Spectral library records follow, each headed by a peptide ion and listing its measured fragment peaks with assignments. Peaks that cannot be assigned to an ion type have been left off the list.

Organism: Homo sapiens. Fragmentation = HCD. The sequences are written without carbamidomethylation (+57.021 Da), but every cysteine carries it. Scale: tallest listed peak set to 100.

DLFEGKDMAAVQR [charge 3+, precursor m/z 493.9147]
120.081 63 = Imm-F
158.092 12 = y1-NH3
175.119 50 = y1
186.124 41 = int GK
201.123 100 = a2
229.118 14 = b2
249.123 17 = int FE-CO
277.118 9 = int FE
286.151 8 = y2-NH3
301.150 6 = int GKD
303.178 16 = y2
315.166 5 = int EGK
402.246 19 = y3
473.283 36 = y4
488.255 9 = y9^2
543.771 10 = y10-H2O^2
544.320 32 = y5
626.311 8 = y11^2
675.360 24 = y6
790.387 41 = y7
805.373 6 = b7
975.504 12 = y9
Probability correct: 99%